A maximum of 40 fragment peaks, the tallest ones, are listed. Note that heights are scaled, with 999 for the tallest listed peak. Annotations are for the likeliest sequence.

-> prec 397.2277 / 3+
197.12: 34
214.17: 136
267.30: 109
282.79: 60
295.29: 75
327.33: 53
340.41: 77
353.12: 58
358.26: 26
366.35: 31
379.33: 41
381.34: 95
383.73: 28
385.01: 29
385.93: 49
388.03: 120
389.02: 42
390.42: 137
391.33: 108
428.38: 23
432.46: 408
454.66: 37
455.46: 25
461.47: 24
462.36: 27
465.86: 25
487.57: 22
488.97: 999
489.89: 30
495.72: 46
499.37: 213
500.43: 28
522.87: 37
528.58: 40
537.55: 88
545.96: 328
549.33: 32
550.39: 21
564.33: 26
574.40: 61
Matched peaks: 564.33 y4, 432.46 y7^2 +ALD, 488.97 y8^2 +L, 545.96 y9^2 +N, 214.17 b2 +VN, 327.33 b3 +L, 381.34 b4-NH3, 499.37 b9-H2O^2
ID: VNLALDNFKR
Estimated confidence: confident, 99%
Modified residues: none
Monoisotopic mass: 1188.6615 Da
Precursor mass error: -0.2 ppm
Explained intensity: 59%
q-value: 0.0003
Order not fixed by the main ion series: A4-D6, N7-R10

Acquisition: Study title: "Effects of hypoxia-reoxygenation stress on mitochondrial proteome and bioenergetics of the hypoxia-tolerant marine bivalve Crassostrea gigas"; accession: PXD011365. Organism: Magallana gigas. The sample: material: gill mitochondria; extract: phosphoprotein-enriched mitochondrial proteins. Protease: trypsin. MS2 resolution: low (0.5 m/z tolerance).